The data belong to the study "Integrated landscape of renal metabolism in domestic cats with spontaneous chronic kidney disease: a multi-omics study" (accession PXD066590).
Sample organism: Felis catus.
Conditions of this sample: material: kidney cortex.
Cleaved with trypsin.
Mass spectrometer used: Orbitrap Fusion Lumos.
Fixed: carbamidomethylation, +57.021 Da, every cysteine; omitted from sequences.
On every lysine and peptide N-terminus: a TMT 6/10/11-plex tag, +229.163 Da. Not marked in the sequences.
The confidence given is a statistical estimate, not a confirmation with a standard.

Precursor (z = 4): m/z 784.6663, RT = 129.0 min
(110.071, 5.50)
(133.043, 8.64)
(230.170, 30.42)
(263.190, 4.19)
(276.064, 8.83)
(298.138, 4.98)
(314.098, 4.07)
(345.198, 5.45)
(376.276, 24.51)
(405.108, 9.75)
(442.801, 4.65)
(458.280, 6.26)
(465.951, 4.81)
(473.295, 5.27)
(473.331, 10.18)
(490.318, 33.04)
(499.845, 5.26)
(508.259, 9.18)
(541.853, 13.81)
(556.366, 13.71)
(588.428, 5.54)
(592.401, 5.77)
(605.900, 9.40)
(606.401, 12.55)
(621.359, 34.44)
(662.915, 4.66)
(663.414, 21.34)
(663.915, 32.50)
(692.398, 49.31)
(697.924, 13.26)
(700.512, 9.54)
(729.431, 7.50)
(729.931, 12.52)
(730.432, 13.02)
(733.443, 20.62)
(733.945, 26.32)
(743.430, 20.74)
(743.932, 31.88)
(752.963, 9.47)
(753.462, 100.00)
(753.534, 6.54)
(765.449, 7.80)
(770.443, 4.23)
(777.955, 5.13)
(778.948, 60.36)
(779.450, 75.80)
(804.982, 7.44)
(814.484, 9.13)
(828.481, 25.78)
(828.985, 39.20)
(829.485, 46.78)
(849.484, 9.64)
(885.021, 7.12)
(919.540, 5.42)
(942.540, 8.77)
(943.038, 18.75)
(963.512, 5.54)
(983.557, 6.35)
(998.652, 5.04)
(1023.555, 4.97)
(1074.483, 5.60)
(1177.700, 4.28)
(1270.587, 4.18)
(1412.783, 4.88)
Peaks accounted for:
376.276  y1
490.318  y2
621.359  y3
692.398  y4
963.512  y7
700.512  b2
442.801  b4(2+)
556.366  b6(2+)
605.900  b7(2+)
663.414  b8(2+)
743.430  b9(2+)
778.948  b10(2+)
828.481  b11(2+)
885.021  b12(2+)
942.540  b13(2+)
473.295  y2-17
405.108  int. DCE
133.043  imm. C(cam)
230.170  whole tag
606.401  b7(2+)+i
663.915  b8(2+)+i
743.932  b9(2+)+i
779.450  b10(2+)+i
828.985  b11(2+)+i
829.485  b11(2+)+2i
943.038  b13(2+)+i
Sequences that fit:
1. KIPSLNVDCAVLDCEDGVAMNK (prob. 0.99)
Mods: only the fixed ones; Chemical formula: C125[13C]12H230N31[15N]3O42S3; Intensity explained: 62%; Bond coverage: 15 of 21; From protein: Citramalyl-CoA lyase (CLYBL, A0ABI7WN51)